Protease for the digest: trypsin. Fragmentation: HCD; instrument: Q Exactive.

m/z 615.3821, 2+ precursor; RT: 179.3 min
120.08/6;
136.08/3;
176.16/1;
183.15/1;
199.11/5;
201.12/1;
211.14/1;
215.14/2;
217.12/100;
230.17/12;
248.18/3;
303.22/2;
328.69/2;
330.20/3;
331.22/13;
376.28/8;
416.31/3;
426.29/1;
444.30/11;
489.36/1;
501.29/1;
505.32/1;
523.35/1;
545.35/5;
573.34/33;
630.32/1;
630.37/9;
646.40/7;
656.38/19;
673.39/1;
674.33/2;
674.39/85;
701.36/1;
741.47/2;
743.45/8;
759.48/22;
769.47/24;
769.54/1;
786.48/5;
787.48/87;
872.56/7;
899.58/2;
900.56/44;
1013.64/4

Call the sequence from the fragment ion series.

Neutral mass 1228.750 Da (precursor m/z 615.3821, 2+).

b ladder as read from the N-terminus, with a proton (1.007) as the base:
b1 331.22: +330.21 = T with the terminal +229.16
b2 444.30: +113.08 = L/I
b3 573.34: +129.04 = E
b4 674.39: +101.05 = T
b5 787.48: +113.09 = L/I
b6 900.56: +113.08 = L/I
b7 1013.64: +113.08 = L/I
Delta mass, final b ion to full peptide (MH+ minus water): 198.11 = maybe P + T; order not shown

Putting the steps together: [TMT6plex]-TLETLLL(198.11 Da). This is not a full sequence. Each L may be isoleucine.

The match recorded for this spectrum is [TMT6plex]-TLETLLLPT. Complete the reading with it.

- PT: calculated 198.100, observed 198.11
The whole peptide comes to 1228.748 Da, against 1228.750 measured.

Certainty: 99%
Fragment assignments: 183.15 = internal LP-CO, 199.11 = y2-H2O, 211.14 = internal LP, 215.14 = internal TL, 217.12 = y2, 230.17 = cleaved tag, 303.22 = a1, 330.20 = y3, 331.22 = b1, 416.31 = a2, 426.29 = b2-H2O, 444.30 = b2, 545.35 = a3, 573.34 = b3, 646.40 = a4, 656.38 = b4-H2O, 674.39 = b4, 759.48 = a5, 769.47 = b5-H2O, 787.48 = b5, 872.56 = a6, 900.56 = b6, 1013.64 = b7